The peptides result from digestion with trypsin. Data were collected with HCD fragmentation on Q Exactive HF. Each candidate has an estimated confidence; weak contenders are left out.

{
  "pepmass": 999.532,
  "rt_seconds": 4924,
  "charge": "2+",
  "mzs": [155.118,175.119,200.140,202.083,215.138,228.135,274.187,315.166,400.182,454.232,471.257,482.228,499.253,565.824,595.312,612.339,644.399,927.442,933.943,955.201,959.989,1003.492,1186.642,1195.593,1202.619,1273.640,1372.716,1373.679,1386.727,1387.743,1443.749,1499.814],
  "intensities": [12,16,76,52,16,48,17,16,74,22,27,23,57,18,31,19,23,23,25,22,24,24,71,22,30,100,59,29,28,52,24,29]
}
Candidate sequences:
1) (cam)-GIGDVLIAWENEALLAEK - 0.20
2) GIGD(cam)VLIAWENEALLAEK - 0.15
The peaks do not settle the modification site.
Measured neutral mass: 1997.049 Da
Peak labels under the best match: 200.14 [a2+] | 228.14 [b2+] | 400.18 [b4+] | 471.26 [a5+] | 499.25 [b5+] | 612.34 [b6+] | 644.40 [y6+] | 1202.62 [y10+] | 1273.64 [y11+] | 1386.73 [y12+] | 1499.81 [y13+]